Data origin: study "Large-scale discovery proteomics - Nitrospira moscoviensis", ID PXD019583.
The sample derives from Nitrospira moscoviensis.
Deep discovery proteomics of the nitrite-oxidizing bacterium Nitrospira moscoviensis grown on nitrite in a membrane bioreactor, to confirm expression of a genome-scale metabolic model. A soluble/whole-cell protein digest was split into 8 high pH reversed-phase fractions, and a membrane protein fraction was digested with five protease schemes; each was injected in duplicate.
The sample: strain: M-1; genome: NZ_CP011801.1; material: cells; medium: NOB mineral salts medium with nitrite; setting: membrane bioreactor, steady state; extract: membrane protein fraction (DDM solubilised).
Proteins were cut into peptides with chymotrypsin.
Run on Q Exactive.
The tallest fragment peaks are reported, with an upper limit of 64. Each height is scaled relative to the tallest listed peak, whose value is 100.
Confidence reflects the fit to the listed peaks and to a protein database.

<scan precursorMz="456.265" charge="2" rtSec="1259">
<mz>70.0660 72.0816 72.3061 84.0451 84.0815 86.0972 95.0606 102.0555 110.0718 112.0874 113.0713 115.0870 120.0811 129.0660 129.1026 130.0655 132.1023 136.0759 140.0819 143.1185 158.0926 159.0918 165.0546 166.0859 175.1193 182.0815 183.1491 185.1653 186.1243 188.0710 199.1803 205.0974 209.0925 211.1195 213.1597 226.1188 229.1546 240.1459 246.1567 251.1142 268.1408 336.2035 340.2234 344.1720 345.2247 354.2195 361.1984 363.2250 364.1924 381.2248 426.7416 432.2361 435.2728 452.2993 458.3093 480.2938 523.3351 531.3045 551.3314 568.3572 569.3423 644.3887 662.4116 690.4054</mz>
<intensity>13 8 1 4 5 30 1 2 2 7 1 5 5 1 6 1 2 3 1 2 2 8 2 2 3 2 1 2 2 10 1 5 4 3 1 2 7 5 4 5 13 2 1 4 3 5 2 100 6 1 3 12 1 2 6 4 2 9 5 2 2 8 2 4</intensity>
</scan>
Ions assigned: {"205.10": "y1 +W", "361.20": "y2 +R", "432.24": "y3 +A", "531.30": "y4 +V", "644.39": "y5 +L", "268.14": "b2 +[Gln->pyro-Glu]-QR", "381.22": "b3 +L", "480.29": "b4 +V", "551.33": "b5 +A", "354.22": "b6^2 +R", "344.17": "y2-NH3", "251.11": "b2-NH3", "690.41": "b6-NH3", "84.05": "a1", "240.15": "a2", "452.30": "a4", "523.34": "a5", "72.08": "immonium V", "86.10": "immonium L/I", "112.09": "immonium R-NH3", "159.09": "immonium W"}
Hits:
1) [Gln->pyro-Glu]-QRLVARW 0.99
Modifications: cyclisation to pyroglutamate on the N-terminus | Chemical formula: C42H66N14O9 | Matched intensity: 39% | Cleavages seen: 5 of 6 | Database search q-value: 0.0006 | Organism: Nitrospira moscoviensis | Observed mass: 910.515 Da